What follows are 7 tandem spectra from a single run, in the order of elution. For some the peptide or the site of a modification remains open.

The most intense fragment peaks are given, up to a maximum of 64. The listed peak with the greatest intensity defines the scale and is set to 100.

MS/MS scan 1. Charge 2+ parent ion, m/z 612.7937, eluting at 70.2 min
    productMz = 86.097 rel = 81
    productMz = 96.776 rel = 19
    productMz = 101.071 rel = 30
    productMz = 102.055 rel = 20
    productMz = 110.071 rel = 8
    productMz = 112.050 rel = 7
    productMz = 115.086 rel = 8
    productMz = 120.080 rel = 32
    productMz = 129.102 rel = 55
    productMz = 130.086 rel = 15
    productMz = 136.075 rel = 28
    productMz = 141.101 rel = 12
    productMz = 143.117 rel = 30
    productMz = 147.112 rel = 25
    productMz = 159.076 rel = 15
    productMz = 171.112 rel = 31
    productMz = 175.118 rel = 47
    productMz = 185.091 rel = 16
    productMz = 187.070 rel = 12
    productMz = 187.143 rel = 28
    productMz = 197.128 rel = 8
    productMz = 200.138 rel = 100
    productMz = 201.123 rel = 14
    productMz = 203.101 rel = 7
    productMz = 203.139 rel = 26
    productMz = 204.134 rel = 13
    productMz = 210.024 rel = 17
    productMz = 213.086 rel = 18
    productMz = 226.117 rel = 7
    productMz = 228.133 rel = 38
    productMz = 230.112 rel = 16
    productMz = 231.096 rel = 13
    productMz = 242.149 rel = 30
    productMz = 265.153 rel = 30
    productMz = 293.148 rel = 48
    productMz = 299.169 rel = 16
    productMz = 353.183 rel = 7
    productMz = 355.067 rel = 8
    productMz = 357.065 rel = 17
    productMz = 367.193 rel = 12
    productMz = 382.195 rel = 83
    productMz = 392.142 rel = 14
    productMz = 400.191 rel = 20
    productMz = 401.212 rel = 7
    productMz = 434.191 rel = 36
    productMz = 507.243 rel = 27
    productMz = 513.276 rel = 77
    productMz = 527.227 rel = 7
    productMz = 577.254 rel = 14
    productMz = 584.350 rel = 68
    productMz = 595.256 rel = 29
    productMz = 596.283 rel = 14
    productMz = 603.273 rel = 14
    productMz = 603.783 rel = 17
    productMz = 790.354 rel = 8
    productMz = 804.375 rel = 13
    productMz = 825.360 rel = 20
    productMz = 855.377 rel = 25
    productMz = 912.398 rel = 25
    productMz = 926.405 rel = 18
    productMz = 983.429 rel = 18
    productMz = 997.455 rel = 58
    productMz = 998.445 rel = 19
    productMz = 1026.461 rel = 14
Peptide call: (+57.02)-GLAASSQNEYK (0.70)
Marked peaks: 147.112 y1 +K, 855.377 y7, 926.405 y8 +A, 997.455 y9 +A, 228.133 b2 +(+57.02)-GL, 299.169 b3 +A, 129.102 y1-H2O, 130.086 y1-NH3, 293.148 y2-NH3, 200.138 a2, 603.783 prec-H2O²⁺, 230.112 int. AAS, 86.097 imm(L/I), 101.071 imm(Q), 102.055 imm(E), 136.075 imm(Y)

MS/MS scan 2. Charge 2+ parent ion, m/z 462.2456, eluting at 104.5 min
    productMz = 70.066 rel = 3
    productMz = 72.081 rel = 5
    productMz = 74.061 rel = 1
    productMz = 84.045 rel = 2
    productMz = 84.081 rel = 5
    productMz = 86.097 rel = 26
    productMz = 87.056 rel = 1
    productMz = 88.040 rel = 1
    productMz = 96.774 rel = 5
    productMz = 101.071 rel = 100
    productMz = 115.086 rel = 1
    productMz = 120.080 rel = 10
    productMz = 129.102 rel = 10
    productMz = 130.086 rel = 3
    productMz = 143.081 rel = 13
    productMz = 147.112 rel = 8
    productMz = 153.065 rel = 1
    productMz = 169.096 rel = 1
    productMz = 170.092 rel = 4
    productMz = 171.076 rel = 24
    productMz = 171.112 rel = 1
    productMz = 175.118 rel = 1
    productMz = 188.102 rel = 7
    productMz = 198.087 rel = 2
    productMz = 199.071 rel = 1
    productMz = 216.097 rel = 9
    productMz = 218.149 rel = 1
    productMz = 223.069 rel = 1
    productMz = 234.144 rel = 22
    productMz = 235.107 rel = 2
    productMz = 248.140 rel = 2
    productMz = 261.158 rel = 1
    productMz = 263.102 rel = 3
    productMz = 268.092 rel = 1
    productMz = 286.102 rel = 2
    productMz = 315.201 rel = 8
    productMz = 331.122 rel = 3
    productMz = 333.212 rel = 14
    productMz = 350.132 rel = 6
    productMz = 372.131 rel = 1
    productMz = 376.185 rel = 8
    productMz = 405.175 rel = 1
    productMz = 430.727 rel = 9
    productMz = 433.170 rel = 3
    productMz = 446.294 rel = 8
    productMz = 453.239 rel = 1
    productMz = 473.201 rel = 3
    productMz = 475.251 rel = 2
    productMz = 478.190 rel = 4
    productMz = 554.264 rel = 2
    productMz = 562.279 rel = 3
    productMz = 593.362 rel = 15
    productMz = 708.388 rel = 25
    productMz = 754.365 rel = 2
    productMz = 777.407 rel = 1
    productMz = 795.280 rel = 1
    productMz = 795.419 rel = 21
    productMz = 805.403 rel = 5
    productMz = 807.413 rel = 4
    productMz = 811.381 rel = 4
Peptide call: (+57.02)-ASDFLVSK (0.85)
Marked peaks: 147.112 y1 +K, 234.144 y2 +S, 333.212 y3 +V, 446.294 y4 +L, 593.362 y5 +F, 708.388 y6 +D, 795.419 y7 +S, 216.097 b2 +(+57.02)-AS, 331.122 b3 +D, 478.190 b4 +F, 129.102 y1-H2O, 130.086 y1-NH3, 315.201 y3-H2O, 777.407 y7-H2O, 198.087 b2-H2O, 101.071 a1, 188.102 a2, 453.239 prec-H2O²⁺, 235.107 int. DF-CO, 261.158 int. FL, 263.102 int. DF, 350.132 int. SDF, 376.185 int. DFL, 475.251 int. DFLV, 72.081 imm(V), 84.081 imm(K-NH3), 86.097 imm(L/I), 88.040 imm(D), 120.080 imm(F)

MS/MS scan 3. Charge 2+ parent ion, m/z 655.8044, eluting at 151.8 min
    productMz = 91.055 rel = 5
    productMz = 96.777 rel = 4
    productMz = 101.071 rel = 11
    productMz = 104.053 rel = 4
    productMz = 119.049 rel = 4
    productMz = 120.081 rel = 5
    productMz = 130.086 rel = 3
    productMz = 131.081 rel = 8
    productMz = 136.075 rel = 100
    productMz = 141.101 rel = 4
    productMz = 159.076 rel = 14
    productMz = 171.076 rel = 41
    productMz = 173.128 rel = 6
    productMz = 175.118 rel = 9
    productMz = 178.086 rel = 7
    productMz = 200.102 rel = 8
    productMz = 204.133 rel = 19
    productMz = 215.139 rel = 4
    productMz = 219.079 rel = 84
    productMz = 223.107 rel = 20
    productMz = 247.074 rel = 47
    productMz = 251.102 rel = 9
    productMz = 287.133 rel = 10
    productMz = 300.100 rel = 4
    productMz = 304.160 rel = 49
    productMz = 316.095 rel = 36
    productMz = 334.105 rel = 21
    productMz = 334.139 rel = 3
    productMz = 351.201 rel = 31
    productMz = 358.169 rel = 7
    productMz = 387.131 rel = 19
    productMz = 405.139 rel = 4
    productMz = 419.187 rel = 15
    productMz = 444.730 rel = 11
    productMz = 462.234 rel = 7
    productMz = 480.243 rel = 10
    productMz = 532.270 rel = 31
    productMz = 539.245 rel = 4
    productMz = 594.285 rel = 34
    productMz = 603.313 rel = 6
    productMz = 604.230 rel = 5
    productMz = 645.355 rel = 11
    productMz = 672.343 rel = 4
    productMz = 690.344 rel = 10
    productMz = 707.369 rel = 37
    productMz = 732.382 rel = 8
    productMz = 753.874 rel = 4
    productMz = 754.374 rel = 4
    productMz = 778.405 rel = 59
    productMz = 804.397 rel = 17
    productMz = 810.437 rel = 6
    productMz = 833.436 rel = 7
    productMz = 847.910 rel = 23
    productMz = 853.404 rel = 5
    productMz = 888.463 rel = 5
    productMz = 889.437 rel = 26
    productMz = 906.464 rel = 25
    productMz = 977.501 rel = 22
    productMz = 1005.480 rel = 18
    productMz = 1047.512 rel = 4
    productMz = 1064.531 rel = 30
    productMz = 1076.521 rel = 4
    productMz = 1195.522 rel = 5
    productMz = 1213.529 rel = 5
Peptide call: no reliable match

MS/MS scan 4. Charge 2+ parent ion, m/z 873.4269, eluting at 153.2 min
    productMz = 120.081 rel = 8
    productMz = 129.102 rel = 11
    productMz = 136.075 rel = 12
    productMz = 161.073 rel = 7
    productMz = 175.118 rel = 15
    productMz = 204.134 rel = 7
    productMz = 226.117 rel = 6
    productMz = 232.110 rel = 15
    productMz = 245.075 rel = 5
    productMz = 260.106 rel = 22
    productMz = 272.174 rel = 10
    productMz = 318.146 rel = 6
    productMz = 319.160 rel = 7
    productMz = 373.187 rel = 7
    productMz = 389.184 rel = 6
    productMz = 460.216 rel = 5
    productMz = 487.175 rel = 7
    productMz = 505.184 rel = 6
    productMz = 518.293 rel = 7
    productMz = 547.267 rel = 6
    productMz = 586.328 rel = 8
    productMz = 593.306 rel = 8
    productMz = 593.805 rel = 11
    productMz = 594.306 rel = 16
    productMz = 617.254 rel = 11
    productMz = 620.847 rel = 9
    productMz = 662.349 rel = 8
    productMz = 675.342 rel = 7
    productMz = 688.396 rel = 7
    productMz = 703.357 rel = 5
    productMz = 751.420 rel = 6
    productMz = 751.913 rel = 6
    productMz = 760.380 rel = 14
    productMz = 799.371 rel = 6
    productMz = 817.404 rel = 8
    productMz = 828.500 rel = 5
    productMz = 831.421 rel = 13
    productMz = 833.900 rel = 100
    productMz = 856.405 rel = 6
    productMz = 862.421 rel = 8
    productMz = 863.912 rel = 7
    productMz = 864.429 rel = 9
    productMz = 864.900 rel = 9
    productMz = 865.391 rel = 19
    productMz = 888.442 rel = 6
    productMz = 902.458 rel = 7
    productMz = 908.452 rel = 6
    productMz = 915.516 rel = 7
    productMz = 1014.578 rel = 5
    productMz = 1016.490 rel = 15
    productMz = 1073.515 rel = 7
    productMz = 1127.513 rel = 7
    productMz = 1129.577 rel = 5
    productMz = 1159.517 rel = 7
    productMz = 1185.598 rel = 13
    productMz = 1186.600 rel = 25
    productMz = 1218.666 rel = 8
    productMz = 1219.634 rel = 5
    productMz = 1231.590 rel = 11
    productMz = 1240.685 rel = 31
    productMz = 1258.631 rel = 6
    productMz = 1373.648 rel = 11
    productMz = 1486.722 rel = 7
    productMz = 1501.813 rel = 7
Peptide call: (+57.02)-MAIDEINAAGGVEVDGK (0.35)
Marked peaks: 204.134 y2 +GK, 319.160 y3 +D, 547.267 y5 +EV, 703.357 y7 +GV, 760.380 y8 +G, 831.421 y9 +A, 902.458 y10 +A, 1016.490 y11 +N, 1129.577 y12 +I, 1258.631 y13 +E, 1373.648 y14 +D, 1486.722 y15 +I, 260.106 b2 +(+57.02)-MA, 373.187 b3 +I, 617.254 b5 +DE, 129.102 y1-H2O, 161.073 a1, 232.110 a2, 864.429 prec-H2O²⁺, 864.900 prec-NH3²⁺

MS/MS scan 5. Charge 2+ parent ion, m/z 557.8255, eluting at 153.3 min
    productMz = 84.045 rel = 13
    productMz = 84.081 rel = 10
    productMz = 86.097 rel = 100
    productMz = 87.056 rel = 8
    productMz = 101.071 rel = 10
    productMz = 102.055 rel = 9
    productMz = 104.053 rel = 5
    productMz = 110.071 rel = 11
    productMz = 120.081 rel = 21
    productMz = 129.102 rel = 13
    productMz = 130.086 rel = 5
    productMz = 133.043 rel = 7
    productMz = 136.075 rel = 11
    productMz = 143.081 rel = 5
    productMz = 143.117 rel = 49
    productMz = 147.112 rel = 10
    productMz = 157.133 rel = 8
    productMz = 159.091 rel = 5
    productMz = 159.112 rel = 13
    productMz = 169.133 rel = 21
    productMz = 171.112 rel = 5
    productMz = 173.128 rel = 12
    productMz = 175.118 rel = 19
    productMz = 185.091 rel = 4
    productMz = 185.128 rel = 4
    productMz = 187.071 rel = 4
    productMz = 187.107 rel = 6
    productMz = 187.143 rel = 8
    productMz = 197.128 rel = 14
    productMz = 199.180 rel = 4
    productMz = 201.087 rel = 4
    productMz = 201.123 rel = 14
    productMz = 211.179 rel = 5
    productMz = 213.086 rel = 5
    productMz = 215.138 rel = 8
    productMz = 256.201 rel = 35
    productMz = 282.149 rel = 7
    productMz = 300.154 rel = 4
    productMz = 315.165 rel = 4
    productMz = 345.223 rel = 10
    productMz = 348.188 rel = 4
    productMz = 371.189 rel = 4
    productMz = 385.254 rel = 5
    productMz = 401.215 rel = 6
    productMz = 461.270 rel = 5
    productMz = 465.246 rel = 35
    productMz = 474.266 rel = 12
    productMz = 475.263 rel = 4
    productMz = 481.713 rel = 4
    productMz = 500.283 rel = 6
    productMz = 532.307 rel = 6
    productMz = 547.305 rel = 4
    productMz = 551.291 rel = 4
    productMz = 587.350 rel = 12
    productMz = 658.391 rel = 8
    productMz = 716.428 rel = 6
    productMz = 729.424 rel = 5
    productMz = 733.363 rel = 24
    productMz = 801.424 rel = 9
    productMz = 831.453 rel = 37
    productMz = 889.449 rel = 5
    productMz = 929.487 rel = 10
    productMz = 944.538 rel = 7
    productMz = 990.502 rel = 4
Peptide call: (+57.02)-LIDALALGGSK (0.75)
Marked peaks: 147.112 y1 +K, 348.188 y4 +GGS, 461.270 y5 +L, 532.307 y6 +A, 716.428 y8 +AL, 831.453 y9 +D, 944.538 y10 +I, 171.112 b1 +(+57.02)-L, 129.102 y1-H2O, 130.086 y1-NH3, 143.117 a1, 256.201 a2, 300.154 int. IDA, 315.165 int. LGGS, 371.189 int. DALA, 84.081 imm(K-NH3), 86.097 imm(L/I)

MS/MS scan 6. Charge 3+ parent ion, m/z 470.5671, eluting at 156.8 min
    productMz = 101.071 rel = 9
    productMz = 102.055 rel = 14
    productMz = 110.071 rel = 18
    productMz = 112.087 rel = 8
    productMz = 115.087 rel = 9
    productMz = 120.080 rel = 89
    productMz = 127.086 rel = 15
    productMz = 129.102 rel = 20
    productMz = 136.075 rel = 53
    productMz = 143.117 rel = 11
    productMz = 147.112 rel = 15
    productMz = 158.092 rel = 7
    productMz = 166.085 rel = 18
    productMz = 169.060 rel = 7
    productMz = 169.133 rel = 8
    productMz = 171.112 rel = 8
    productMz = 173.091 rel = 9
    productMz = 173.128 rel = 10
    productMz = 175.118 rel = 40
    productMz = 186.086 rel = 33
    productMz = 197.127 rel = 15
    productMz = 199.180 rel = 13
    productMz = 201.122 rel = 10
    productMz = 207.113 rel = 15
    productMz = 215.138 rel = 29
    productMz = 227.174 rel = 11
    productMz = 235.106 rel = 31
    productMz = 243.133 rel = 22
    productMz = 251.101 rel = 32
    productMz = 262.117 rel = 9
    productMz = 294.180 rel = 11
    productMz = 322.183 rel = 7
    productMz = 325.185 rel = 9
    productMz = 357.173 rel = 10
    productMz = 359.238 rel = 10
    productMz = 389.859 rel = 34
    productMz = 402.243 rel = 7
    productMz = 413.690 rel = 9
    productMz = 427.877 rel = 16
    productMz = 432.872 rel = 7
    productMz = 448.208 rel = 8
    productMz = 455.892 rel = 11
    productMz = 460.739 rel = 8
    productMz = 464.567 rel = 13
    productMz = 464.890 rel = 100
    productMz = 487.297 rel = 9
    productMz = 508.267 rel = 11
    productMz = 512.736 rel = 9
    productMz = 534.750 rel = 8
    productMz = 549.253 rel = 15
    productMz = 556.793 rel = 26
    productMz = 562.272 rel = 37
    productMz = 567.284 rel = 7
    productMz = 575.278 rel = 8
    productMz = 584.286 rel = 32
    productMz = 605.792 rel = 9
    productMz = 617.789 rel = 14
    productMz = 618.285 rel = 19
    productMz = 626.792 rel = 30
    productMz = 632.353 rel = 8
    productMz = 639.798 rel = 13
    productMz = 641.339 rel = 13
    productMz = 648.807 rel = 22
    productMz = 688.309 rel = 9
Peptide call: LEVLEAETQLAR with a calcium ion in place of two protons (+37.947 Da); the site is not settled (0.90)
Marked peaks: 175.118 y1 +R, 359.238 y3 +LA, 487.297 y4 +Q, 413.690 y7²⁺ +AE(+37.95)T, 534.750 y9²⁺ +LE, 584.286 y10²⁺ +V, 389.859 y10³⁺, 648.807 y11²⁺ +E, 432.872 y11³⁺, 243.133 b2 +LE, 158.092 y1-NH3, 575.278 y10-H2O²⁺, 639.798 y11-H2O²⁺, 215.138 a2, 464.567 prec-H2O³⁺, 464.890 prec-NH3³⁺, 101.071 imm(Q), 102.055 imm(E), 112.087 imm(R-NH3)

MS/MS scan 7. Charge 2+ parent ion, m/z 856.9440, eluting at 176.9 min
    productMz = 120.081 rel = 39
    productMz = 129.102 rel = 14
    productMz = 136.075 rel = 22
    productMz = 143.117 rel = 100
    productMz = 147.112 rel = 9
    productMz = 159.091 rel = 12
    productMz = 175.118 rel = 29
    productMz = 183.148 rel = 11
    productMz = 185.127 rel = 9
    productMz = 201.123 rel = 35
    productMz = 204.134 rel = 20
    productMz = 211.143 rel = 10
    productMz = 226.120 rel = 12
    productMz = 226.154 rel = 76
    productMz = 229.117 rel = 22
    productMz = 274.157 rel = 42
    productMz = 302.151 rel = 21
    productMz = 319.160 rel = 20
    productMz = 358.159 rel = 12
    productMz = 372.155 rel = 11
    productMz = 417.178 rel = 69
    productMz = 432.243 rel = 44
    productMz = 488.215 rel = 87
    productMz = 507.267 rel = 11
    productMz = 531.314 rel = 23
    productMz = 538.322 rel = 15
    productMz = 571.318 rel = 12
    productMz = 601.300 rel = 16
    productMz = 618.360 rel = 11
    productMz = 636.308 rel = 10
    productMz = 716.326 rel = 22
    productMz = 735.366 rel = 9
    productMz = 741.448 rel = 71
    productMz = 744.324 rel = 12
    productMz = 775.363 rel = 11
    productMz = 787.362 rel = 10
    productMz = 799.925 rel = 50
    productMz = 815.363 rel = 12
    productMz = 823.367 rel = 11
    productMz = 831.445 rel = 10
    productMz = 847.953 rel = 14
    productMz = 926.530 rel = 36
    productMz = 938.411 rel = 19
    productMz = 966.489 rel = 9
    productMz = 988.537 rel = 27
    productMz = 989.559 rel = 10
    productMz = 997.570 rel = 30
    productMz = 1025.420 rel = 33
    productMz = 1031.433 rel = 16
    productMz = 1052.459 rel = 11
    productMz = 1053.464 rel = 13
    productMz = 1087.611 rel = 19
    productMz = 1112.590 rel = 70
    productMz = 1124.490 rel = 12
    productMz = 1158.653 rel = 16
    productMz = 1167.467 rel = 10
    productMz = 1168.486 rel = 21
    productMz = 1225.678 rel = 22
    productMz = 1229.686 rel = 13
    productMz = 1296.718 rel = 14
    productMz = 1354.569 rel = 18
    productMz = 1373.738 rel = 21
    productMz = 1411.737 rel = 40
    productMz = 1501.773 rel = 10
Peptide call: (+57.02)-LMDAIDAGQPLVLDGK (0.55) or LM(+57.02)DAIDAGQPLVLDGK (0.15)
Same sequence; the site is what is uncertain.
Marked peaks for the leading candidate: 147.112 y1 +K, 204.134 y2 +G, 319.160 y3 +D, 432.243 y4 +L, 531.314 y5 +V, 741.448 y7 +PL, 926.530 y9 +GQ, 997.570 y10 +A, 1112.590 y11 +D, 1225.678 y12 +I, 1296.718 y13 +A, 1411.737 y14 +D, 302.151 b2 +(+57.02)-LM, 417.178 b3 +D, 488.215 b4 +A, 601.300 b5 +I, 716.326 b6 +D, 787.362 b7 +A, 129.102 y1-H2O, 1052.459 b10-NH3, 143.117 a1, 274.157 a2, 183.148 int. PL-CO, 185.127 int. AI, 201.123 int. ID-CO, 211.143 int. PL, 226.120 int. QP, 229.117 int. ID, 538.322 int. PLVLD, 1053.464 b10-NH3 M+1

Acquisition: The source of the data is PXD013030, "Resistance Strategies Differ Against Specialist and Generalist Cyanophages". Recorded for this sample: organism: Synechococcus; treatment: cyanophage infection. Cleaved with trypsin. Fragmentation was carried out by HCD, with Q Exactive as the instrument.